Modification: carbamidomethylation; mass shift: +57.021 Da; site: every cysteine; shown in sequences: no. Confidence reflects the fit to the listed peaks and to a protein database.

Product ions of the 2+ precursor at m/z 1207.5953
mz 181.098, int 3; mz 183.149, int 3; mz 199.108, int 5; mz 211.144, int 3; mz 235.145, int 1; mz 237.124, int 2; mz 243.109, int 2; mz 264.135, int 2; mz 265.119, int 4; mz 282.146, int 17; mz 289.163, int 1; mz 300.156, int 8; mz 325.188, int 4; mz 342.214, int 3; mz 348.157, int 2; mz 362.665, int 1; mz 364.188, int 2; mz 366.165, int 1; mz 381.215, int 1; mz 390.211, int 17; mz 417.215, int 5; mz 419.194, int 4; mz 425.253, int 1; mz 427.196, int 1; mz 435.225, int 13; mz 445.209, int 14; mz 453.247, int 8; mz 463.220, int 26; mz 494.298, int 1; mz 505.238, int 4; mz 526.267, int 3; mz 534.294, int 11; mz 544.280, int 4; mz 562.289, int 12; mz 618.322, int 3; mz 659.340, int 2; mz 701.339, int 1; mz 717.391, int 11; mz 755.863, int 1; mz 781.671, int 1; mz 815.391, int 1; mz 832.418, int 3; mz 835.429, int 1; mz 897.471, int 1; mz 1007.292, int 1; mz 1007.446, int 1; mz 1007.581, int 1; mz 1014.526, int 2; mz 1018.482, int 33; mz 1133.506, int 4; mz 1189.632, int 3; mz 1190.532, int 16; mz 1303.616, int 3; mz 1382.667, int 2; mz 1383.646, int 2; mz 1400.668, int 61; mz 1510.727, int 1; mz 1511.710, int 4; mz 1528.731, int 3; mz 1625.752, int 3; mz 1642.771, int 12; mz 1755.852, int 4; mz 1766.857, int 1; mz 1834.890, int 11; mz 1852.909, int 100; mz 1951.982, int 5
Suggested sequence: PTTYVPINQPIGDGEDVIDTNR
How sure: 99%
PTMs: none
Molecular formula: C104H164N28O38
Share of listed intensity explained: 92%
Cleavages seen: 18 of 21
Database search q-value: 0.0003
Protein: Anion/proton exchange transporter GEF1 (GEF1, P37020)
Organism: Saccharomyces cerevisiae
Peak labels: 181.098 [b2-H2O]; 183.149 [internal PI-CO]; 199.108 [b2]; 211.144 [internal PI]; 237.124 [internal TY-CO]; 243.109 [internal NQ]; 265.119 [internal TY]; 282.146 [b3-H2O]; 289.163 [y2]; 300.156 [b3]; 325.188 [internal PIN]; 348.157 [internal TTY-H2O]; 364.188 [internal TYV]; 366.165 [internal TTY]; 390.211 [y3]; 435.225 [a4]; 445.209 [b4-H2O]; 453.247 [internal PINQ]; 463.220 [b4]; 505.238 [y4]; 534.294 [a5]; 544.280 [b5-H2O]; 562.289 [b5]; 618.322 [y5]; 659.340 [b6]; 717.391 [y6]; 755.863 [y14-H2O 2+]; 815.391 [y7-NH3]; 832.418 [y7]; 1014.526 [b9]; 1018.482 [y9]; 1133.506 [y10]; 1190.532 [y11]; 1303.616 [y12]; 1382.667 [y13-H2O]; 1383.646 [y13-NH3]; 1400.668 [y13]; 1510.727 [y14-H2O]; 1511.710 [y14-NH3]; 1528.731 [y14]; 1625.752 [y15-NH3]; 1642.771 [y15]; 1755.852 [y16]; 1834.890 [y17-H2O]; 1852.909 [y17]; 1951.982 [y18]

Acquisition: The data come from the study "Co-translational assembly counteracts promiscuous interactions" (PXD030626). Taxonomy: Saccharomyces cerevisiae. Sample details: material: affinity pull-down eluate. For digestion, trypsin was used. Spectra from Orbitrap Fusion Lumos. Note that fragments of known charge are reported as if singly charged.